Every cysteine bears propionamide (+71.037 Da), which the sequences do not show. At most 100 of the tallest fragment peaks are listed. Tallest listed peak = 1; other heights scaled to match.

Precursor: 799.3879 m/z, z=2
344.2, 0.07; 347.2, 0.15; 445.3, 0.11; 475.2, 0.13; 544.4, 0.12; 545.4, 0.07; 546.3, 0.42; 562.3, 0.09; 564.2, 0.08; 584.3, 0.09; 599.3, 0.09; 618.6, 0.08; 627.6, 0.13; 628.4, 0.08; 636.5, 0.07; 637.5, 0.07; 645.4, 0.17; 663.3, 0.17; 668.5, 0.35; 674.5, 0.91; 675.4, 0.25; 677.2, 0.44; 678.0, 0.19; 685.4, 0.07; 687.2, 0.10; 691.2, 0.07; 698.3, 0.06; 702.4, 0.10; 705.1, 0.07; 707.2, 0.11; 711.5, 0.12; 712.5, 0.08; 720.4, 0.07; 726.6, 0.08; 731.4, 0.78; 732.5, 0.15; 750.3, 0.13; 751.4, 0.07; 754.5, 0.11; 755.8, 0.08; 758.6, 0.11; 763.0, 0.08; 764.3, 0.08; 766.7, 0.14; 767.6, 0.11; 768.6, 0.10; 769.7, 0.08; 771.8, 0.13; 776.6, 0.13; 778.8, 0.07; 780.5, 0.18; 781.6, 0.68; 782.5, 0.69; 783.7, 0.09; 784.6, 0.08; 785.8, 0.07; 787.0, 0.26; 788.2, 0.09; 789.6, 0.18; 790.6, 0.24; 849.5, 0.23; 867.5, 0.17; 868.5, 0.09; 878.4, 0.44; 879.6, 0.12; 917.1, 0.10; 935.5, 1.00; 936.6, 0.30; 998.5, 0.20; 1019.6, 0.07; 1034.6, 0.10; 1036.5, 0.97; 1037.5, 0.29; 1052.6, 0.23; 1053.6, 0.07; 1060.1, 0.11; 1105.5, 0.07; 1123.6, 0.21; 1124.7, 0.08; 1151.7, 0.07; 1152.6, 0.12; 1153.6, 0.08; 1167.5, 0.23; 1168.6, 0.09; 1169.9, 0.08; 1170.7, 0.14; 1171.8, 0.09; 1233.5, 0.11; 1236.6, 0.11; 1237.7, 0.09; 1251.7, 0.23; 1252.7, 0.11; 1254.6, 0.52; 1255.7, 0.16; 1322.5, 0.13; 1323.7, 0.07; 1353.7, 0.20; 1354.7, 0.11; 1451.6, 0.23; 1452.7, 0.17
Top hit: MIVSMTGFGQAQAEK - high, 99%
Modified residues: none
Molecular formula: C68H112N18O22S2
Theoretical neutral mass: 1596.7640 Da
Mass error: -1.7 ppm
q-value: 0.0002
Neutral mass: 1596.761 Da
Order not shown by the fragments: M1-I2, A13-E14
Fragment matches: 347.2: y3 +AEK, 475.2: y4 +Q, 546.3: y5 +A, 674.5: y6 +Q, 731.4: y7 +G, 878.4: y8 +F, 935.5: y9 +G, 1036.5: y10 +T, 1167.5: y11 +M, 584.3: y11++, 1254.6: y12 +S, 1353.7: y13 +V, 677.2: y13++, 344.2: b3 +MIV, 562.3: b5 +SM, 663.3: b6 +T, 720.4: b7 +G, 867.5: b8 +F, 1052.6: b10 +GQ, 1123.6: b11 +A, 1251.7: b12 +Q, 1451.6: b14 +AE, 1019.6: y10-NH3, 1236.6: y12-H2O, 668.5: y13-H2O++, 544.4: b5-H2O, 645.4: b6-H2O, 702.4: b7-H2O, 849.5: b8-H2O, 1105.5: b11-H2O, 1233.5: b12-H2O, 790.6: p-H2O++, 675.4: y6 13C, 732.5: y7 13C, 868.5: b8 13C, 879.6: y8 13C, 936.6: y9 13C, 1037.5: y10 13C, 1053.6: b10 13C, 1124.7: b11 13C, 1168.6: y11 13C, 1237.7: y12-H2O 13C, 1252.7: b12 13C, 1255.7: y12 13C, 1354.7: y13 13C, 1452.7: b14 13C

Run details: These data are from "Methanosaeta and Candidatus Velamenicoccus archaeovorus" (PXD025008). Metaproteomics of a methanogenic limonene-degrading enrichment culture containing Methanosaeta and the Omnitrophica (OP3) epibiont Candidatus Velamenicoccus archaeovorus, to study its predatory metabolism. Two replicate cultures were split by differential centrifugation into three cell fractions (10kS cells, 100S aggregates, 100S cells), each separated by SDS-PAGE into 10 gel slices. Conditions of this sample: run type: fraction series; organism: Methanosaeta and Candidatus Velamenicoccus archaeovorus (enrichment culture); material: cells; medium: methanogenic medium with limonene as carbon source; extract: 10 000 S pellet (10kS cells); fraction: gel slice 02. Peptides were generated by digestion with trypsin. Acquired on LTQ Orbitrap Velos with CID. Fragment tolerance: 0.5 m/z.